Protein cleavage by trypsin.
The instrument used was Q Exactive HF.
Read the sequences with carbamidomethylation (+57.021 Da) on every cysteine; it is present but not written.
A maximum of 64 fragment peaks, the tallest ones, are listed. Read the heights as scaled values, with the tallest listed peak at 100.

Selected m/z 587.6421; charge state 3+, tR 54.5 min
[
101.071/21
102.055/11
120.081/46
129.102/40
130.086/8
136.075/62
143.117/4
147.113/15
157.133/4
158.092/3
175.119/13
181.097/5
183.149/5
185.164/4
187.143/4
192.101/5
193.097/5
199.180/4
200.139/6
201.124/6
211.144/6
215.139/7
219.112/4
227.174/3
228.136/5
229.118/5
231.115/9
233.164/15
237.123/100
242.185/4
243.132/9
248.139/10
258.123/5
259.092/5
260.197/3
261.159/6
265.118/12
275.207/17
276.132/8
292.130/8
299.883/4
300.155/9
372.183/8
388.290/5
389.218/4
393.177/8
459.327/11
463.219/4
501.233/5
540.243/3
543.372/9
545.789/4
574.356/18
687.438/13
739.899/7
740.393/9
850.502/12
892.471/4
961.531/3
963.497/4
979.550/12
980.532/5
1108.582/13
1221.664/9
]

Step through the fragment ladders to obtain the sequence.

The uncharged mass of the precursor at m/z 587.6421 (3+) is 1759.904 Da.

Stepping through the y ions from the C-terminus, beginning from water plus a proton (19.018):
y1 147.113: +128.095 = K
y2 275.207: +128.094 = K
y3 388.290: +113.083 = L/I
y4 459.327: +71.037 = A
y5 574.356: +115.029 = D
y6 687.438: +113.082 = L/I
y7 850.502: +163.064 = Y
y8 979.550: +129.048 = E
y9 1108.582: +129.032 = a mass that would fit E
y10 1221.664: +113.082 = L/I
MH+ minus the last y ion: 539.25 = an unread stretch

b series | from N-terminus | start H+ (1.007):
b2 265.118: +264.111 = perhaps T + Y (order unknown)
b3 393.177: +128.059 = Q
b4 540.243: +147.066 = F

The steps fix {264.111}QFL{129.032}EYLDALKK, where a mass stands for residues that they leave open. Leu and Ile weigh the same, so both are written L.

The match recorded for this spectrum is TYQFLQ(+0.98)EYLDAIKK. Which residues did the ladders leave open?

264.111: TY, 264.111 by calculation
129.032: Q(+0.98), 129.043 by calculation
Peptide mass: 1759.903 Da (calculated).

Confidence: very high, 99%
Fragment annotation: 237.123 -> a2 | 136.075 -> imm(Y) | 120.081 -> imm(F) | 129.102 -> y1-H2O | 101.071 -> imm(Q) | 574.356 -> y5 | 275.207 -> y2 | 233.164 -> FL-CO internal | 147.113 -> y1 | 687.438 -> y6 | 1108.582 -> y9 | 979.550 -> y8 | 850.502 -> y7 | 265.118 -> b2 | 459.327 -> y4 | 102.055 -> imm(E) | 248.139 -> QF-CO internal | 243.132 -> LQ(+0.98) internal | 740.393 -> y12-NH3^2 | 300.155 -> LDA internal | 1221.664 -> y10 | 292.130 -> YQ internal | 276.132 -> QF internal | 393.177 -> b3 | 130.086 -> y1-NH3 | 739.899 -> y12-H2O^2 | 215.139 -> LQ(+0.98)-CO internal | 201.124 -> LD-CO internal | 261.159 -> FL internal | 259.092 -> Q(+0.98)E internal | 229.118 -> LD internal | 388.290 -> y3 | 463.219 -> YLDA internal | 545.789 -> y9-H2O^2 | 389.218 -> QFL internal | 242.185 -> IK internal | 540.243 -> b4 | 961.531 -> y8-H2O